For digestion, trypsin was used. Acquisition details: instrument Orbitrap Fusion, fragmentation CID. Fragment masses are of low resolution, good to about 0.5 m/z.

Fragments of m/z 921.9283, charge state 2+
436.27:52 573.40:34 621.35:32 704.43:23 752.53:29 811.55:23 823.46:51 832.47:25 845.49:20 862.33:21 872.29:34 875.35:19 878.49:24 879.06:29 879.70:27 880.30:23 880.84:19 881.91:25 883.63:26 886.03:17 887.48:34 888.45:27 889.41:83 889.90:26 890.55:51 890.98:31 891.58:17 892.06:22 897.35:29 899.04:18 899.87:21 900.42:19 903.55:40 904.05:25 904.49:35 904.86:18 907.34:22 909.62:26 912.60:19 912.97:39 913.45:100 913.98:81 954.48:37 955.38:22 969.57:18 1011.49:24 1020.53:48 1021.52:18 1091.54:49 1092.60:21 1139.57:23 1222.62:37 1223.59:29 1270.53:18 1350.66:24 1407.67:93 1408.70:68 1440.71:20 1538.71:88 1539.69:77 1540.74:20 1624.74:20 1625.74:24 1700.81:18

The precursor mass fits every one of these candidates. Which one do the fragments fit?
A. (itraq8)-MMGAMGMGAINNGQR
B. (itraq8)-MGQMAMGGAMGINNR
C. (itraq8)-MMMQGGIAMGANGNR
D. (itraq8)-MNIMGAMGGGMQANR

B fits best. Compare the matched b and y ions: 5 for A, 18 for B, 6 for C and 3 for D.

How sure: 99%
Annotated peaks: {"573.40": "y5", "704.43": "y6", "832.47": "y8", "889.41": "y9", "1020.53": "y10", "1091.54": "y11", "1222.62": "y12", "1350.66": "y13", "1407.67": "y14", "436.27": "b1", "621.35": "b3", "752.53": "b4", "823.46": "b5", "954.48": "b6", "1011.49": "b7", "1139.57": "b9", "1270.53": "b10", "1440.71": "b12", "912.97": "precursor-H2O^2+", "955.38": "b6 isotope", "1021.52": "y10 isotope", "1092.60": "y11 isotope", "1223.59": "y12 isotope", "1408.70": "y14 isotope"}